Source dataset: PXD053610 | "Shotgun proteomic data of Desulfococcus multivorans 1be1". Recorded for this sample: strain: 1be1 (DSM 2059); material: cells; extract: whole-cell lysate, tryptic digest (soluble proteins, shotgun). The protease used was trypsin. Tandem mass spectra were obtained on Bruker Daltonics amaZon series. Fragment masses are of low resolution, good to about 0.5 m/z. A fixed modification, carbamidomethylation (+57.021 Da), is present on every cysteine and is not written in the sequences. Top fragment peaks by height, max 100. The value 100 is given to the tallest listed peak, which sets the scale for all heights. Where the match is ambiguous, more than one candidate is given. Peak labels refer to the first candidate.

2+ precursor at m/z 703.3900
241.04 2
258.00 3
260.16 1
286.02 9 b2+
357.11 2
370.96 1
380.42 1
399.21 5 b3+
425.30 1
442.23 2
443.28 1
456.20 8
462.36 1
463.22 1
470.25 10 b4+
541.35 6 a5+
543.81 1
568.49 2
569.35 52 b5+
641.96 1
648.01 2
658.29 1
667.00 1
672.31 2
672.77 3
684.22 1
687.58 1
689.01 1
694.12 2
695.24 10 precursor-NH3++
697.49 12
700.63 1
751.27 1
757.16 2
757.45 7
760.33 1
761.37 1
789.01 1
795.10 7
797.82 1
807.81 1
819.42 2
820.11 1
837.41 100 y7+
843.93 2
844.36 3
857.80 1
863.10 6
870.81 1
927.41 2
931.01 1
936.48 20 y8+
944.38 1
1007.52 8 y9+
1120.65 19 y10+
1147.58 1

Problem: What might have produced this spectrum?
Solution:
- WVLAVPYDSDIK (0.99)

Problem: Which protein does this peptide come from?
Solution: ATP phosphoribosyltransferase (hisG, S7TRG1), residues 99 to 110.

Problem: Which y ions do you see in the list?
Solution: y7, y8, y9 and y10.

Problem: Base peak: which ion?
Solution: Peak at m/z 837.41, assigned y7+: the last 7 residues (PYDSDIK), charge 1+.